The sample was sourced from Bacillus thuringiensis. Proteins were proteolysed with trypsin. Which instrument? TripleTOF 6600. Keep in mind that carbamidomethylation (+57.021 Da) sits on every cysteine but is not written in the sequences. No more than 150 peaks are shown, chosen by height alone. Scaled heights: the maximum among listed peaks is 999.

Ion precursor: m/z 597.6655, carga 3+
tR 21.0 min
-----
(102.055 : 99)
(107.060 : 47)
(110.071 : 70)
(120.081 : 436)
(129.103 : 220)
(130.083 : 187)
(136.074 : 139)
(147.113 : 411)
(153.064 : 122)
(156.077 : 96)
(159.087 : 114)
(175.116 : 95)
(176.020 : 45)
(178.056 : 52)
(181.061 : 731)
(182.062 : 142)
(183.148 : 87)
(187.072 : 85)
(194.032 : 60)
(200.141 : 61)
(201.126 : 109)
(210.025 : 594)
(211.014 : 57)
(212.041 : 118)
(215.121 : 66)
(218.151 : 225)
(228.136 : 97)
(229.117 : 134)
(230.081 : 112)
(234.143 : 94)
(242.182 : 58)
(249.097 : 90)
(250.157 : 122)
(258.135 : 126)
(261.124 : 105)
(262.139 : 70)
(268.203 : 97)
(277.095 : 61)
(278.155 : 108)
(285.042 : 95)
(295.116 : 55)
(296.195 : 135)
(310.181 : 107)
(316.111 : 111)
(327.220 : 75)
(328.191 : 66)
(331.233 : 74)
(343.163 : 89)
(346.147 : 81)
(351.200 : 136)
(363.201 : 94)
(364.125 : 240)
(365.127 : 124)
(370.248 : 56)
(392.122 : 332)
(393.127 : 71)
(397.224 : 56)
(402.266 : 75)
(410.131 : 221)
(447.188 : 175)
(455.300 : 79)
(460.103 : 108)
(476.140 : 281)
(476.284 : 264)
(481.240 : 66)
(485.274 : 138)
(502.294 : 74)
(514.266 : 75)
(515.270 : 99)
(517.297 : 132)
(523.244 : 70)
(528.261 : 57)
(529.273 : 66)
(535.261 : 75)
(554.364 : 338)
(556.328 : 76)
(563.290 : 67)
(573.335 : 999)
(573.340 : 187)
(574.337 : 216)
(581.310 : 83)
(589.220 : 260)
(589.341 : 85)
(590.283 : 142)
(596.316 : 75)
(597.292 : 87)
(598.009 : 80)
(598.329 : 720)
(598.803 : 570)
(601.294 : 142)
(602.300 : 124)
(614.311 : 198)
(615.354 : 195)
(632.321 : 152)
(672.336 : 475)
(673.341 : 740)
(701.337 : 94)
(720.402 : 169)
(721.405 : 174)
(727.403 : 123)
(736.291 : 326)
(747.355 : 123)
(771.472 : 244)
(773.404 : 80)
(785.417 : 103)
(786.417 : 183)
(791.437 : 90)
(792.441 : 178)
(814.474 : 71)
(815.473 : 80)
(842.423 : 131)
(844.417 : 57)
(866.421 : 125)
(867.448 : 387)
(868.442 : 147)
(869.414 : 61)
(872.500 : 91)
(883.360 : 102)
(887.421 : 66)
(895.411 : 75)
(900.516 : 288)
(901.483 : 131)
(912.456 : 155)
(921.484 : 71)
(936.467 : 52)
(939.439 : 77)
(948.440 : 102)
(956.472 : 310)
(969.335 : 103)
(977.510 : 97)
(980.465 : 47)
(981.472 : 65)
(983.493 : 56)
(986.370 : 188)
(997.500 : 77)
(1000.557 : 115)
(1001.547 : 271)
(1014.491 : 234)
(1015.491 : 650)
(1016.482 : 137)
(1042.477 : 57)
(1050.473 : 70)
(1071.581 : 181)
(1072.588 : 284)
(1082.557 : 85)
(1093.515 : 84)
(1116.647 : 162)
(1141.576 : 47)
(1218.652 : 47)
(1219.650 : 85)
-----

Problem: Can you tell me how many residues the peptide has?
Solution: It has 16 residues.

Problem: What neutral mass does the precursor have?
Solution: Applying (m/z − 1.00728) × 3 yields 1789.975 Da.

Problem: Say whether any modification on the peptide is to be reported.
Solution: None.

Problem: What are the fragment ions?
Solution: y1 +R = 175.116, y3 +TS = 363.201, y4 +L = 476.284, y5 +P = 573.335, y6 +F = 720.402, y7 +A = 791.437, y9 +GE = 977.510, b4 = 455.300, b5 +V = 554.364, b7 +PY = 814.474, b9 +GE = 1000.557, b10 +A = 1071.581, b11 +F = 1218.652, y14-H2O^2 = 773.404, E immonium = 102.055, F immonium = 120.081, Y immonium = 136.074, y5+i = 574.337

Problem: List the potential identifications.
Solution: KVVQVPYGEAFPLTSR (prob. 0.99)